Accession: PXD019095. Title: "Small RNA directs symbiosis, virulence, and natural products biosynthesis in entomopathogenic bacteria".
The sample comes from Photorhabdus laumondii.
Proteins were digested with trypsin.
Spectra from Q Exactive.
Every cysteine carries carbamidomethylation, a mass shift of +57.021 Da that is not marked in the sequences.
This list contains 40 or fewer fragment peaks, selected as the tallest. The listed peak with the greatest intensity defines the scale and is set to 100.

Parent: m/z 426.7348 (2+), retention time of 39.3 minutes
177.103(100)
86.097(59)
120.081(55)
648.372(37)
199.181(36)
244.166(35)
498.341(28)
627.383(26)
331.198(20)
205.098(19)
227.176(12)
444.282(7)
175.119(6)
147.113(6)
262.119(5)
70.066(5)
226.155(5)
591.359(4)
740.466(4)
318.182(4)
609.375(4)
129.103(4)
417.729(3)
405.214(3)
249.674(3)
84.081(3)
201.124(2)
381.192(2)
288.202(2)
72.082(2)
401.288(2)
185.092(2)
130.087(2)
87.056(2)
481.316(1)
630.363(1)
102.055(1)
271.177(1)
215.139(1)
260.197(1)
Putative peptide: GFGFISPK (very strong)
Modified residues: none; Chemical formula: C42H61N9O10; Calculated monoisotopic mass: 851.4541 Da; Backbone bonds with an ion: 6 of 7; Protein match: RNA chaperone/antiterminator CspA (cspA, A0A6L9JL21); Residues whose order the peaks leave open: G1-F2
Fragment assignments:
177.103(100) a2
86.097(59) imm(L/I)
120.081(55) imm(F)
648.372(37) y6
199.181(36) none
244.166(35) y2
498.341(28) none
627.383(26) none
331.198(20) y3
205.098(19) b2
227.176(12) none
444.282(7) y4
175.119(6) none
147.113(6) y1
262.119(5) b3
70.066(5) imm(P)
226.155(5) y2-H2O
591.359(4) none
740.466(4) none
318.182(4) int GFI
609.375(4) none
129.103(4) y1-H2O
417.729(3) prec-H2O++
405.214(3) int GFIS
249.674(3) none
84.081(3) imm(K-NH3)
201.124(2) int IS
381.192(2) none
288.202(2) none
72.082(2) none
401.288(2) none
185.092(2) int SP
130.087(2) y1-NH3
87.056(2) none
481.316(1) none
630.363(1) y6-H2O
102.055(1) none
271.177(1) none
215.139(1) none
260.197(1) none
Another precursor seems to contribute: LIEPLIR, 2+, precursor 427.28. Ions: y1 at 175.119, b2 at 227.176, y2 at 288.202, y3 at 401.288, y4 at 498.341, y5 at 627.383, y6 at 740.466